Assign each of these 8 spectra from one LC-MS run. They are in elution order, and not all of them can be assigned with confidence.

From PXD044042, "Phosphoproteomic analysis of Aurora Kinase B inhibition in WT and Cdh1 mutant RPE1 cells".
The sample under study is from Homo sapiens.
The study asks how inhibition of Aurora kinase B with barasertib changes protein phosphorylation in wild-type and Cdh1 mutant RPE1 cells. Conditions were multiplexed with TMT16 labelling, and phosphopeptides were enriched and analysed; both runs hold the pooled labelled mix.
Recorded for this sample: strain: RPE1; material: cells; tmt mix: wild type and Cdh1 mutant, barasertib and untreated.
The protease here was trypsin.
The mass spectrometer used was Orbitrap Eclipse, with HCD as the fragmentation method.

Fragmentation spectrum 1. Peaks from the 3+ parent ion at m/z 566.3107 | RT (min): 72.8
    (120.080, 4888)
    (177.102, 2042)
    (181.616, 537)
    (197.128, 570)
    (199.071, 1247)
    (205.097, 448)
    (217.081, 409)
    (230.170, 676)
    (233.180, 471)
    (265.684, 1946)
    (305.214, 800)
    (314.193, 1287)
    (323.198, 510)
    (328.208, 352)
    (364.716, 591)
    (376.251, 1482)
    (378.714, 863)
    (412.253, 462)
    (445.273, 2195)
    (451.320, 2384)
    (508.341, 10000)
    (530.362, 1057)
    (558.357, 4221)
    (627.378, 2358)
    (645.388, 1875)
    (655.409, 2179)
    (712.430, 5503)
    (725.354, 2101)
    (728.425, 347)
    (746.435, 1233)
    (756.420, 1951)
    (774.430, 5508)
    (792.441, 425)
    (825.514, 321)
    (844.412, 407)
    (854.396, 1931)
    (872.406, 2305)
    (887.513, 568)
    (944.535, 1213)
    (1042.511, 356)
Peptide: [TMTpro]-AS[Phospho]LSEIGFGK[TMTpro], 99%
Annotated peaks:
    (120.080, 4888) <immonium F>
    (177.102, 2042) <internal GF-CO>
    (181.616, 537) <?>
    (197.128, 570) <?>
    (199.071, 1247) <internal SE-H2O>
    (205.097, 448) <internal GF>
    (217.081, 409) <internal SE>
    (230.170, 676) <?>
    (233.180, 471) <?>
    (265.684, 1946) <?>
    (305.214, 800) <cleaved tag>
    (314.193, 1287) <?>
    (323.198, 510) <?>
    (328.208, 352) <y3++>
    (364.716, 591) <?>
    (376.251, 1482) <b1+>
    (378.714, 863) <?>
    (412.253, 462) <?>
    (445.273, 2195) <b2-H3PO4+>
    (451.320, 2384) <y1+>
    (508.341, 10000) <y2+>
    (530.362, 1057) <?>
    (558.357, 4221) <b3-H3PO4+>
    (627.378, 2358) <?>
    (645.388, 1875) <b4-H3PO4+>
    (655.409, 2179) <y3+>
    (712.430, 5503) <y4+>
    (725.354, 2101) <b4-H2O+>
    (728.425, 347) <?>
    (746.435, 1233) <?>
    (756.420, 1951) <?>
    (774.430, 5508) <b5-H3PO4+>
    (792.441, 425) <?>
    (825.514, 321) <y5+>
    (844.412, 407) <a5+>
    (854.396, 1931) <b5-H2O+>
    (872.406, 2305) <b5+>
    (887.513, 568) <b6-H3PO4+>
    (944.535, 1213) <b7-H3PO4+>
    (1042.511, 356) <b7+>

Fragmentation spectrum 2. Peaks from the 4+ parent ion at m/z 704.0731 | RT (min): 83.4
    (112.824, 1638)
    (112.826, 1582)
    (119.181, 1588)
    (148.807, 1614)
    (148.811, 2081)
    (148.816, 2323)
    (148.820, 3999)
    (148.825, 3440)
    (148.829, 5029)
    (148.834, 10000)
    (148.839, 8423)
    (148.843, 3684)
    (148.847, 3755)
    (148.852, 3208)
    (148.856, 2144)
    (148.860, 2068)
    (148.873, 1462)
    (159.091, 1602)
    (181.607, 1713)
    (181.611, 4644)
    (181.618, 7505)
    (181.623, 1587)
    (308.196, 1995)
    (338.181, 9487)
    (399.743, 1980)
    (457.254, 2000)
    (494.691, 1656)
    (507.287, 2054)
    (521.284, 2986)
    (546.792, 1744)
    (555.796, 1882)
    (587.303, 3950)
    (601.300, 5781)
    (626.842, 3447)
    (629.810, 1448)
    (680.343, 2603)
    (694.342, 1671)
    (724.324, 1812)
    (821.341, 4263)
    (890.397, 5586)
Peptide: [TMTpro]-VLGHSDQC[Carbamidomethyl]WMPPLPS[Phospho]PSSDYR, 90%
Annotated peaks:
    (112.824, 1638) <?>
    (112.826, 1582) <?>
    (119.181, 1588) <?>
    (148.807, 1614) <?>
    (148.811, 2081) <?>
    (148.816, 2323) <?>
    (148.820, 3999) <?>
    (148.825, 3440) <?>
    (148.829, 5029) <?>
    (148.834, 10000) <?>
    (148.839, 8423) <?>
    (148.843, 3684) <?>
    (148.847, 3755) <?>
    (148.852, 3208) <?>
    (148.856, 2144) <?>
    (148.860, 2068) <?>
    (148.873, 1462) <?>
    (159.091, 1602) <immonium W>
    (181.607, 1713) <?>
    (181.611, 4644) <?>
    (181.618, 7505) <?>
    (181.623, 1587) <?>
    (308.196, 1995) <internal PPL>
    (338.181, 9487) <y2+>
    (399.743, 1980) <b5++>
    (457.254, 2000) <b6++>
    (494.691, 1656) <y8++>
    (507.287, 2054) <?>
    (521.284, 2986) <b7++>
    (546.792, 1744) <?>
    (555.796, 1882) <?>
    (587.303, 3950) <?>
    (601.300, 5781) <b8++>
    (626.842, 3447) <?>
    (629.810, 1448) <?>
    (680.343, 2603) <?>
    (694.342, 1671) <b9++>
    (724.324, 1812) <y6+>
    (821.341, 4263) <?>
    (890.397, 5586) <y8-H3PO4+>

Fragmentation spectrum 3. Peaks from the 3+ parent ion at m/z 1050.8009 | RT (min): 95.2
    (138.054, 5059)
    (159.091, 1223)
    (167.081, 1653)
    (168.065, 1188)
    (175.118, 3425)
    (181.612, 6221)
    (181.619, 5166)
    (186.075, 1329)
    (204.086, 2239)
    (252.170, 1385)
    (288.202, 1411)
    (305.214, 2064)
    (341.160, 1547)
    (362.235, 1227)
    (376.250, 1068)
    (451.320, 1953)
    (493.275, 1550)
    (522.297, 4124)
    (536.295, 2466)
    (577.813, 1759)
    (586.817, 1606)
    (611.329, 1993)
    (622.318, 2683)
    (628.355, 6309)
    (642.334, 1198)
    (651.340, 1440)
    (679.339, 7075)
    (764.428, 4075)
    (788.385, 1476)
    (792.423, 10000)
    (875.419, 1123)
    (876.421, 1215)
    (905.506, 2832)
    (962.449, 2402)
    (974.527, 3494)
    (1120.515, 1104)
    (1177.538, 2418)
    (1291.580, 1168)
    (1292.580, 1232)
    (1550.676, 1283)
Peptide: [TMTpro]-GMEGLIS[Phospho]PTEAMGNSNGASSSC[Carbamidomethyl]PGWLR, 98%
Annotated peaks:
    (138.054, 5059) <?>
    (159.091, 1223) <immonium W>
    (167.081, 1653) <?>
    (168.065, 1188) <?>
    (175.118, 3425) <y1+>
    (181.612, 6221) <?>
    (181.619, 5166) <?>
    (186.075, 1329) <?>
    (204.086, 2239) <?>
    (252.170, 1385) <?>
    (288.202, 1411) <y2+>
    (305.214, 2064) <cleaved tag>
    (341.160, 1547) <internal PGW>
    (362.235, 1227) <b1+>
    (376.250, 1068) <?>
    (451.320, 1953) <?>
    (493.275, 1550) <b2+>
    (522.297, 4124) <?>
    (536.295, 2466) <?>
    (577.813, 1759) <?>
    (586.817, 1606) <?>
    (611.329, 1993) <y5-NH3+>
    (622.318, 2683) <b3+>
    (628.355, 6309) <y5+>
    (642.334, 1198) <?>
    (651.340, 1440) <a4+>
    (679.339, 7075) <b4+>
    (764.428, 4075) <a5+>
    (788.385, 1476) <y6+>
    (792.423, 10000) <b5+>
    (875.419, 1123) <y7+>
    (876.421, 1215) <y7+ M+1>
    (905.506, 2832) <b6+>
    (962.449, 2402) <y8+>
    (974.527, 3494) <b7-H3PO4+>
    (1120.515, 1104) <y10+>
    (1177.538, 2418) <y11+>
    (1291.580, 1168) <y12+>
    (1292.580, 1232) <y12+ M+1>
    (1550.676, 1283) <?>

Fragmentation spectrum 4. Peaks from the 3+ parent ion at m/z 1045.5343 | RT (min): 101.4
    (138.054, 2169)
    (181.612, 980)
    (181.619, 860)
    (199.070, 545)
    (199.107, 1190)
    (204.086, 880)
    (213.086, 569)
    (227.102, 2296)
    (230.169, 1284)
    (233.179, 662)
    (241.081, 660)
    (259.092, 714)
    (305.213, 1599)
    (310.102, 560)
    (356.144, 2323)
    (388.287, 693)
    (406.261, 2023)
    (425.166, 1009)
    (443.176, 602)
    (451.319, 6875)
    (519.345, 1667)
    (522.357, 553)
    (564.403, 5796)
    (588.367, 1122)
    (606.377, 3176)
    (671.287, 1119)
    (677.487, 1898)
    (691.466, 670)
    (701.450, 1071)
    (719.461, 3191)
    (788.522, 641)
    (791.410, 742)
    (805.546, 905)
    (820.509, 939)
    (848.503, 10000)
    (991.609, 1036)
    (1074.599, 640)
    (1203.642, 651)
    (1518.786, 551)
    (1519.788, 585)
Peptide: [TMTpro]-TLSLEPEESLDVS[Phospho]ETEGEQILK[TMTpro], 55% or [TMTpro]-TLSLEPEESLDVSET[Phospho]EGEQILK[TMTpro], 35% or [TMTpro]-TLSLEPEES[Phospho]LDVSETEGEQILK[TMTpro], 5%
These differ only in where the modification sits.
Annotated peaks (first sequence):
    (138.054, 2169) <?>
    (181.612, 980) <?>
    (181.619, 860) <?>
    (199.070, 545) <?>
    (199.107, 1190) <internal EP-CO>
    (204.086, 880) <?>
    (213.086, 569) <?>
    (227.102, 2296) <internal EP>
    (230.169, 1284) <?>
    (233.179, 662) <?>
    (241.081, 660) <internal EE-H2O>
    (259.092, 714) <internal EE>
    (305.213, 1599) <cleaved tag>
    (310.102, 560) <?>
    (356.144, 2323) <internal EPE>
    (388.287, 693) <?>
    (406.261, 2023) <b1+>
    (425.166, 1009) <?>
    (443.176, 602) <internal PEES>
    (451.319, 6875) <y1+>
    (519.345, 1667) <b2+>
    (522.357, 553) <?>
    (564.403, 5796) <y2+>
    (588.367, 1122) <b3-H2O+>
    (606.377, 3176) <b3+>
    (671.287, 1119) <internal PEESLD>
    (677.487, 1898) <y3+>
    (691.466, 670) <a4+>
    (701.450, 1071) <b4-H2O+>
    (719.461, 3191) <b4+>
    (788.522, 641) <y4-NH3+>
    (791.410, 742) <?>
    (805.546, 905) <y4+>
    (820.509, 939) <a5+>
    (848.503, 10000) <b5+>
    (991.609, 1036) <y6+>
    (1074.599, 640) <b7+>
    (1203.642, 651) <b8+>
    (1518.786, 551) <b11+>
    (1519.788, 585) <b11+ M+1>

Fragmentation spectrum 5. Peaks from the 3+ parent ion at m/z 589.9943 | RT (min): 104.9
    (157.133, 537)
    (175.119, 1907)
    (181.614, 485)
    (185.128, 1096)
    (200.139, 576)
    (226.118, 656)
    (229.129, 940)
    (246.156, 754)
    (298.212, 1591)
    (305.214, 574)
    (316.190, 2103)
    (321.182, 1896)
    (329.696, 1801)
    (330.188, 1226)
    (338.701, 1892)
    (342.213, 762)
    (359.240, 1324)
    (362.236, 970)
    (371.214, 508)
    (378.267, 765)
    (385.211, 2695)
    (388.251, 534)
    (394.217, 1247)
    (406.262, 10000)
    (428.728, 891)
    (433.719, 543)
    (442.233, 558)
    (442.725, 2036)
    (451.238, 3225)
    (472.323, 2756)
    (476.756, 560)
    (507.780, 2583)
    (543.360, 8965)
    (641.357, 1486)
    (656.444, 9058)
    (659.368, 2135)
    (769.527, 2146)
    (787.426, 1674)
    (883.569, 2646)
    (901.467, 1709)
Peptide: [TMTpro]-TPSS[Phospho]QNLLALLAR, 55% or [TMTpro]-TPS[Phospho]SQNLLALLAR, 40%
These differ only in where the modification sits.
Annotated peaks (first sequence):
    (157.133, 537) <internal LA-CO>
    (175.119, 1907) <y1+>
    (181.614, 485) <?>
    (185.128, 1096) <internal LA>
    (200.139, 576) <?>
    (226.118, 656) <?>
    (229.129, 940) <y2-NH3+>
    (246.156, 754) <y2+>
    (298.212, 1591) <internal LLA>
    (305.214, 574) <cleaved tag>
    (316.190, 2103) <?>
    (321.182, 1896) <?>
    (329.696, 1801) <?>
    (330.188, 1226) <?>
    (338.701, 1892) <?>
    (342.213, 762) <y3-NH3+>
    (359.240, 1324) <y3+>
    (362.236, 970) <?>
    (371.214, 508) <?>
    (378.267, 765) <a1+>
    (385.211, 2695) <?>
    (388.251, 534) <?>
    (394.217, 1247) <?>
    (406.262, 10000) <b1+>
    (428.728, 891) <?>
    (433.719, 543) <?>
    (442.233, 558) <?>
    (442.725, 2036) <?>
    (451.238, 3225) <?>
    (472.323, 2756) <y4+>
    (476.756, 560) <?>
    (507.780, 2583) <?>
    (543.360, 8965) <y5+>
    (641.357, 1486) <?>
    (656.444, 9058) <y6+>
    (659.368, 2135) <b4-H3PO4+>
    (769.527, 2146) <y7+>
    (787.426, 1674) <b5-H3PO4+>
    (883.569, 2646) <y8+>
    (901.467, 1709) <b6-H3PO4+>

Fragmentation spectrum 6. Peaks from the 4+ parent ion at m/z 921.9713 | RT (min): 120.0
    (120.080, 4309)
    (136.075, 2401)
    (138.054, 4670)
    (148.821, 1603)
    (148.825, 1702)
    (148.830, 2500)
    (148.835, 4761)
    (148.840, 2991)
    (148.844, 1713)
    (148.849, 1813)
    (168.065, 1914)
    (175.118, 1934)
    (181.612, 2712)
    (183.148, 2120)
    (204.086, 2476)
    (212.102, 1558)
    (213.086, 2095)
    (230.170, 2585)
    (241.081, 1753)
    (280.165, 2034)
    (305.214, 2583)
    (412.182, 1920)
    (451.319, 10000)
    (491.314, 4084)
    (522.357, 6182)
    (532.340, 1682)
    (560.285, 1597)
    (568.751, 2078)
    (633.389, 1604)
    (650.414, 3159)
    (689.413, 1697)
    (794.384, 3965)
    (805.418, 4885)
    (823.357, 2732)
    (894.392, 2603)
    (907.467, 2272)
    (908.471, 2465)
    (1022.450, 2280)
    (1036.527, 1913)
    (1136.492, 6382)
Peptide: [TMTpro]-C[Carbamidomethyl]DQDAQNPLSAGLQGAC[Carbamidomethyl]LM[Oxidation]ETVELLQAK[TMTpro], 90%
Annotated peaks:
    (120.080, 4309) <?>
    (136.075, 2401) <?>
    (138.054, 4670) <?>
    (148.821, 1603) <?>
    (148.825, 1702) <?>
    (148.830, 2500) <?>
    (148.835, 4761) <?>
    (148.840, 2991) <?>
    (148.844, 1713) <?>
    (148.849, 1813) <?>
    (168.065, 1914) <?>
    (175.118, 1934) <?>
    (181.612, 2712) <?>
    (183.148, 2120) <?>
    (204.086, 2476) <?>
    (212.102, 1558) <?>
    (213.086, 2095) <?>
    (230.170, 2585) <?>
    (241.081, 1753) <?>
    (280.165, 2034) <?>
    (305.214, 2583) <cleaved tag>
    (412.182, 1920) <?>
    (451.319, 10000) <y1+>
    (491.314, 4084) <?>
    (522.357, 6182) <y2+>
    (532.340, 1682) <?>
    (560.285, 1597) <?>
    (568.751, 2078) <?>
    (633.389, 1604) <y3-NH3+>
    (650.414, 3159) <y3+>
    (689.413, 1697) <?>
    (794.384, 3965) <?>
    (805.418, 4885) <?>
    (823.357, 2732) <b4+>
    (894.392, 2603) <b5+>
    (907.467, 2272) <?>
    (908.471, 2465) <?>
    (1022.450, 2280) <b6+>
    (1036.527, 1913) <?>
    (1136.492, 6382) <b7+>

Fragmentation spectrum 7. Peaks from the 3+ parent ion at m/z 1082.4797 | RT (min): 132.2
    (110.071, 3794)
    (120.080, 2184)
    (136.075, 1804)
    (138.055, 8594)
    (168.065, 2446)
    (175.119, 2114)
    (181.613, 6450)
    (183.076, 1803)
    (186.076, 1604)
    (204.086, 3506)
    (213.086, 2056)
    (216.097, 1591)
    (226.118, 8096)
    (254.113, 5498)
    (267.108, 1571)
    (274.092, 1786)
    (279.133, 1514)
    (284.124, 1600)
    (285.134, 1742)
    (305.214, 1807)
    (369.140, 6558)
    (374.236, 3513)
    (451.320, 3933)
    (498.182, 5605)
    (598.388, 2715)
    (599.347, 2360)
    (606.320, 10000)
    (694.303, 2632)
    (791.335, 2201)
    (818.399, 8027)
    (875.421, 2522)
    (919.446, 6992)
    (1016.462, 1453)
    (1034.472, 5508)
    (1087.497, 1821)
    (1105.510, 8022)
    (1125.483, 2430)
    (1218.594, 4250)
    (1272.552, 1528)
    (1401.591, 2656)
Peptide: [Acetyl]-AS[Phospho]ADELTFHEFEEATNLLADTPDAATTSR, 99%
Annotated peaks:
    (110.071, 3794) <immonium H>
    (120.080, 2184) <immonium F>
    (136.075, 1804) <?>
    (138.055, 8594) <?>
    (168.065, 2446) <?>
    (175.119, 2114) <y1+>
    (181.613, 6450) <?>
    (183.076, 1803) <b2-H3PO4+>
    (186.076, 1604) <?>
    (204.086, 3506) <?>
    (213.086, 2056) <internal PD>
    (216.097, 1591) <internal TN>
    (226.118, 8096) <?>
    (254.113, 5498) <b3-H3PO4+>
    (267.108, 1571) <internal HE>
    (274.092, 1786) <?>
    (279.133, 1514) <?>
    (284.124, 1600) <internal PDA>
    (285.134, 1742) <internal FH>
    (305.214, 1807) <?>
    (369.140, 6558) <b4-H3PO4+>
    (374.236, 3513) <?>
    (451.320, 3933) <?>
    (498.182, 5605) <b5-H3PO4+>
    (598.388, 2715) <?>
    (599.347, 2360) <?>
    (606.320, 10000) <y6+>
    (694.303, 2632) <?>
    (791.335, 2201) <?>
    (818.399, 8027) <y8+>
    (875.421, 2522) <?>
    (919.446, 6992) <y9+>
    (1016.462, 1453) <y10-H2O+>
    (1034.472, 5508) <y10+>
    (1087.497, 1821) <y11-H2O+>
    (1105.510, 8022) <y11+>
    (1125.483, 2430) <b10-H3PO4+>
    (1218.594, 4250) <y12+>
    (1272.552, 1528) <b11-H3PO4+>
    (1401.591, 2656) <b12-H3PO4+>

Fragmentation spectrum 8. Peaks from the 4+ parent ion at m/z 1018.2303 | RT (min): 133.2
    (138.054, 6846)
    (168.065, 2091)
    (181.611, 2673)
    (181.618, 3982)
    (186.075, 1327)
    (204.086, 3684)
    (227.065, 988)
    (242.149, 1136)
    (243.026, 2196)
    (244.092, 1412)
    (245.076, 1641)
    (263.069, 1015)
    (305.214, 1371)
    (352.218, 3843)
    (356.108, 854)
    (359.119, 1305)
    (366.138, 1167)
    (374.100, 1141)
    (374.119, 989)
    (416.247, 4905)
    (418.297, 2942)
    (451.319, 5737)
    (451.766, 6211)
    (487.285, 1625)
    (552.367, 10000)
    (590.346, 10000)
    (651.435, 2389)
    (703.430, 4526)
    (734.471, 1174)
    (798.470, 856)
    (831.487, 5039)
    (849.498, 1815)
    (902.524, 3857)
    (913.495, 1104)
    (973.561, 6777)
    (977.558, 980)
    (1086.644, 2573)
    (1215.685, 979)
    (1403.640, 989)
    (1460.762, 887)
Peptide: [TMTpro]-IGDLQAAIEDEMESDENEDLINS[Phospho]LQDM[Oxidation]VTK[TMTpro], 50% or [TMTpro]-IGDLQAAIEDEMES[Phospho]DENEDLINSLQDM[Oxidation]VTK[TMTpro], 40%
These differ only in where the modification sits.
Annotated peaks (first sequence):
    (138.054, 6846) <?>
    (168.065, 2091) <?>
    (181.611, 2673) <?>
    (181.618, 3982) <?>
    (186.075, 1327) <?>
    (204.086, 3684) <?>
    (227.065, 988) <internal ED-H2O>
    (242.149, 1136) <internal LQ>
    (243.026, 2196) <?>
    (244.092, 1412) <internal EN>
    (245.076, 1641) <internal ED>
    (263.069, 1015) <internal DM[Oxidation]>
    (305.214, 1371) <cleaved tag>
    (352.218, 3843) <?>
    (356.108, 854) <internal EDE-H2O>
    (359.119, 1305) <internal DEN>
    (366.138, 1167) <?>
    (374.100, 1141) <?>
    (374.119, 989) <internal EDE>
    (416.247, 4905) <?>
    (418.297, 2942) <b1+>
    (451.319, 5737) <y1+>
    (451.766, 6211) <?>
    (487.285, 1625) <?>
    (552.367, 10000) <y2+>
    (590.346, 10000) <b3+>
    (651.435, 2389) <y3+>
    (703.430, 4526) <b4+>
    (734.471, 1174) <y4-CH4SO+>
    (798.470, 856) <y4+>
    (831.487, 5039) <b5+>
    (849.498, 1815) <y5-CH4SO+>
    (902.524, 3857) <b6+>
    (913.495, 1104) <y5+>
    (973.561, 6777) <b7+>
    (977.558, 980) <y6-CH4SO+>
    (1086.644, 2573) <b8+>
    (1215.685, 979) <b9+>
    (1403.640, 989) <?>
    (1460.762, 887) <?>